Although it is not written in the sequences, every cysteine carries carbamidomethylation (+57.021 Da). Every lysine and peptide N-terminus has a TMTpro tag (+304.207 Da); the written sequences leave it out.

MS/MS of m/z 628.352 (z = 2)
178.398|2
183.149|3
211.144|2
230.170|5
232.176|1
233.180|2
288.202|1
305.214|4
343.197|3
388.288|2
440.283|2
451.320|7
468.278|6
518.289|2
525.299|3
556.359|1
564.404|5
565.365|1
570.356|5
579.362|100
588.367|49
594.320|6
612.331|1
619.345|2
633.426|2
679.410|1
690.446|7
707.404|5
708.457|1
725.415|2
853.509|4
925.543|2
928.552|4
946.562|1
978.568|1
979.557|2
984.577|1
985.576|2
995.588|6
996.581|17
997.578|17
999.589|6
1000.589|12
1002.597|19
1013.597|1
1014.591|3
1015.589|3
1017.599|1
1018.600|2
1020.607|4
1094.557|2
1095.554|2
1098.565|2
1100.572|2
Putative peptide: YGSLQDLR, probability 90%
Modified residues: only the fixed ones; Chemical formula: C49[13C]7H91N13[15N]2O17; Calculated monoisotopic mass: 1254.6893 Da; Protein: Isoform 5 of Harmonin (USH1C, Q9Y6N9-5); Position in protein: 430-437; Species: Homo sapiens; Order not shown by the fragments: Q5-D6, L7-R8
Peaks accounted for:
mz,ion
288.202,y2
305.214,cleaved tag
440.283,a1
468.278,b1
525.299,b2
594.320,b3-H2O
612.331,b3
619.345,parent-H2O++
707.404,b4-H2O
725.415,b4

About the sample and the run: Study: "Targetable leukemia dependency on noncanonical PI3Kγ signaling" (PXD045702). Taxon: Homo sapiens. Sample details: extract: phosphopeptide enrichment (Fe-NTA). Digestion: trypsin. Recorded with HCD fragmentation (instrument: Orbitrap Fusion Lumos).